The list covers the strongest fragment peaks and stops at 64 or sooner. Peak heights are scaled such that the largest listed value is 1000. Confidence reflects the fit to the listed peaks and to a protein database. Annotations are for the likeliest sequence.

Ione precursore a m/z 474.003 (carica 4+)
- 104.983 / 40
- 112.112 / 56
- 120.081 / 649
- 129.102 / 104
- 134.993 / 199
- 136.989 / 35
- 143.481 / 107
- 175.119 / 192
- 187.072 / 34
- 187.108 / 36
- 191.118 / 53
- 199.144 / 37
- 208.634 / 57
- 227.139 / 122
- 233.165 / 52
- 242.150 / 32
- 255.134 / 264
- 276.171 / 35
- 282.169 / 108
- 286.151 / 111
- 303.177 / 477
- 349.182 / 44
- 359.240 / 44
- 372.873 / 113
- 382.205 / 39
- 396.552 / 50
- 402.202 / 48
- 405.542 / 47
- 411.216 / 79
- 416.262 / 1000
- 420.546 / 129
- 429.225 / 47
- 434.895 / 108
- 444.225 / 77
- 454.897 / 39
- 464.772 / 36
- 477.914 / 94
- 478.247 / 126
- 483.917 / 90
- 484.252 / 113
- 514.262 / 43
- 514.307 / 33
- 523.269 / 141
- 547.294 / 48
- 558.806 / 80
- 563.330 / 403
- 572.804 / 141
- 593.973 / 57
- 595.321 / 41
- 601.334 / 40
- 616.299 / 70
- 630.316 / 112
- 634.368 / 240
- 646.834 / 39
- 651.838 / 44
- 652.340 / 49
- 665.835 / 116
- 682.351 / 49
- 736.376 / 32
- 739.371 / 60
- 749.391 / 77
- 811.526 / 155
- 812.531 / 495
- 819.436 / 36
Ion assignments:
175.12: y1
303.18: y2
416.26: y3
208.63: y3^2
563.33: y4
282.17: y4^2
634.37: y5
749.39: y6
646.83: y11^2
682.35: y12^2
255.13: b2
402.20: b3
601.33: b5
523.27: b9^2
349.18: b9^3
572.80: b10^2
382.21: b10^3
630.32: b11^2
420.55: b11^3
665.84: b12^2
444.23: b12^3
739.37: b13^2
286.15: y2-NH3
514.26: b9-H2O^2
112.11: a1
227.14: a2
187.07: internal DA
242.15: internal LQ
276.17: internal FK
120.08: F immonium
Interpretation: [Delta:H(2)C(2)]-IDFKANSKDVDAFLQR
Confidence in the match: 85%
Could also be: other, 15%
Modifications: an acetaldehyde adduct on the N-terminus
Monoisotopic mass: 1891.9792 Da
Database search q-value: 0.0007
Protein match: Condensin complex subunit dpy-26 (dpy-26, G5EGE9)
Measured neutral mass: 1891.983 Da
Residues whose order the peaks leave open: I1-D2, N6-D9

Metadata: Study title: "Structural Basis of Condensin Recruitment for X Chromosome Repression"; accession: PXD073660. Species of origin: Caenorhabditis elegans. Conditions of this sample: treatment: BS3 cross-linking; dose: 0.5 mM BS3; extract: in-gel trypsin digest of cross-linked bands. Protease: trypsin. MS used: Orbitrap Ascend.